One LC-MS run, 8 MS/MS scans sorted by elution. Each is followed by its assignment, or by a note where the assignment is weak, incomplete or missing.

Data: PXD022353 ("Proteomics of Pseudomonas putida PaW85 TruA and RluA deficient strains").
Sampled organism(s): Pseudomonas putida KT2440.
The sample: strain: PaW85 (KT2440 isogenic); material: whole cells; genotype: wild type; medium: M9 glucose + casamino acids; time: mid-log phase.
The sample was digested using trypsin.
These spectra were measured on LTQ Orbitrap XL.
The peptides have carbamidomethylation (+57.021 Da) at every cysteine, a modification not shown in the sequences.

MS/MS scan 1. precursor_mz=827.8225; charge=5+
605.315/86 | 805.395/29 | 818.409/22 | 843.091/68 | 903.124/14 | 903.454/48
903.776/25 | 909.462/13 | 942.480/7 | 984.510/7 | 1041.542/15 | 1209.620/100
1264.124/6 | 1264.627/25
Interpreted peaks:
y_9	984.510
y_10	1041.542
y_12	1209.620
y_12 2+	605.315
b_12	1264.627
b_25 3+	909.462
b_26 3+	942.480
ID: TPN[Deamidated]PTWTPPASIRKEHAEDGDILPTVVPAGPDNPLGPFK isolated at M+2, probability 30%; alternatively TPNPTWTPPASIRKEHAEDGDILPTVVPAGPDNPLGPFK isolated at M+3, probability 25%
Either deamidation, or the instrument picked a heavier isotope.

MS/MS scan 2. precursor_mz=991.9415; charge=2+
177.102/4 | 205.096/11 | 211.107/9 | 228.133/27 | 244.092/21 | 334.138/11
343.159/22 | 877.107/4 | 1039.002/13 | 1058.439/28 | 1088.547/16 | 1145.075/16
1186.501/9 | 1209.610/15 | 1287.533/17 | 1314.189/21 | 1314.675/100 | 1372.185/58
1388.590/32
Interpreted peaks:
y_9	1058.439
y_10	1186.501
y_11	1287.533
y_12	1388.590
b_2	205.096
b_3	334.138
a_2	177.102
ID: GFEFLTTQGEMSQGMYR isolated at M+1, probability 90%
Theoretical neutral mass: 1980.8710 Da; Residues the ladder does not order: G1-F2, F4-L5, G9-R17

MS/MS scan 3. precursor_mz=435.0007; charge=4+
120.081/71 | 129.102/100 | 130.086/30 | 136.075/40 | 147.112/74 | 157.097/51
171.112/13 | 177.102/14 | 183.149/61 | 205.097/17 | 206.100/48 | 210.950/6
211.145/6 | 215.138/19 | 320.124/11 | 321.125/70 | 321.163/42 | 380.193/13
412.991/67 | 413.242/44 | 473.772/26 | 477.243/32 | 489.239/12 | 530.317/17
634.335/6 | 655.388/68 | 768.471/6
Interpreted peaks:
y_1	147.112
y_5	634.335
y_8 2+	473.772
y_9 2+	530.317
y_11 2+	655.388
y_14 4+	412.991
y_1-H2O	129.102
y_1-NH3	130.086
a_2	157.097
IEH internal	380.193
PIEH internal	477.243
y_14 4+ iso1	413.242
ID: SPIEHLLALKDCLVK isolated at M+1, probability 90%
Theoretical neutral mass: 1734.9702 Da; Residues the ladder does not order: P2-E4, H5-L6, A8-K10, D11-V14

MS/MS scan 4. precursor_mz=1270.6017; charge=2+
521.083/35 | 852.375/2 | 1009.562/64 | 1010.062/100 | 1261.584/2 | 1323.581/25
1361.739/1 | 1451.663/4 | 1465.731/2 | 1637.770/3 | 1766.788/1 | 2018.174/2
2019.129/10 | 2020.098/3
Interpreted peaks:
y_7	852.375
y_12	1323.581
y_13	1451.663
y_14	1637.770
y_15	1766.788
precursor-NH3 2+	1261.584
ID: NLLDMSVEWKPTSADNETFEGR isolated at M+1, probability 60%

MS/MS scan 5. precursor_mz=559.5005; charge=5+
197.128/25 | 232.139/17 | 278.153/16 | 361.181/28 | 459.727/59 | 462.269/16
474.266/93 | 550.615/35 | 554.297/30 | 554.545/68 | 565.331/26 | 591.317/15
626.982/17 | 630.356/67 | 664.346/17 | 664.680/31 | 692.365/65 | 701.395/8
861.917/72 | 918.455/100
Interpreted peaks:
y_2	232.139
y_3	361.181
y_4	474.266
y_6	630.356
y_7	701.395
b_17 2+	861.917
b_18 2+	918.455
ID: AFDQAGKPIAAVCHGAQLLAAAGVLEGR isolated at M+2, probability 90%
Theoretical neutral mass: 2790.4599 Da; Residues the ladder does not order: A1-Q17, L19-A21, G23-V24, G27-R28

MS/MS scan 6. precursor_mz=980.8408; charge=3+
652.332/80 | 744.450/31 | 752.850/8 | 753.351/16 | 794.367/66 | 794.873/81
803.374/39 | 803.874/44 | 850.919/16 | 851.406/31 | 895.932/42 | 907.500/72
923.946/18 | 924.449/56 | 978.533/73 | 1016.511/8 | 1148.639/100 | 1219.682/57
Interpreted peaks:
y_8	907.500
y_9	978.533
y_11	1148.639
y_12	1219.682
b_5	652.332
b_13 2+	752.850
b_14 2+	803.374
b_17 2+	923.946
b_14-H2O 2+	794.367
b_15-H2O 2+	850.919
b_15-NH3 2+	851.406
b_13 2+ iso1	753.351
b_14-H2O 2+ iso1	794.873
b_14 2+ iso1	803.874
b_17 2+ iso1	924.449
ID: RNPFHPFSSFDTATLAGLAYGQTVLAR isolated at M+3, probability 90%
Theoretical neutral mass: 2936.4933 Da; Residues the ladder does not order: R1-H5, P6-A13, Y20-R27

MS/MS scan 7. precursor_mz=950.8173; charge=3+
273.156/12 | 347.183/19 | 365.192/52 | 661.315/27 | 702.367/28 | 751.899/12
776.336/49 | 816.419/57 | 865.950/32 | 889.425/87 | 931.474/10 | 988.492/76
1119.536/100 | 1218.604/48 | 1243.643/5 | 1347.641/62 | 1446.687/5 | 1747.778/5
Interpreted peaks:
y_5	661.315
y_6	776.336
y_7	889.425
y_8	988.492
y_9	1119.536
y_10	1218.604
y_11	1347.641
y_12	1446.687
y_15	1747.778
b_3	365.192
b_13 2+	702.367
b_14 2+	751.899
b_15 2+	816.419
b_16 2+	865.950
b_17 2+	931.474
b_3-H2O	347.183
ID: NIHPSKVVQVGDEVEVMVLDIDEER isolated at M+1, probability 90%
Theoretical neutral mass: 2848.4277 Da; Residues the ladder does not order: N1-H3, P4-V10, G11-E13, I21-R25

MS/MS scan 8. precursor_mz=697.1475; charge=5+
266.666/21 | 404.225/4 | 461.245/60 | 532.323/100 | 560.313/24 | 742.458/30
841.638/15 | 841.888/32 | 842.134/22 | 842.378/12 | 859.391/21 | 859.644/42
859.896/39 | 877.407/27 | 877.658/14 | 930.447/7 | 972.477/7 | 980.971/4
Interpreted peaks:
y_4	532.323
y_4 2+	266.666
y_6	742.458
b_17 2+	930.447
b_18 2+	980.971
b_18-NH3 2+	972.477
ID: ADKDPEDALQSLKDFSVTYQAATDEPLPLFR isolated at M+1, probability 55%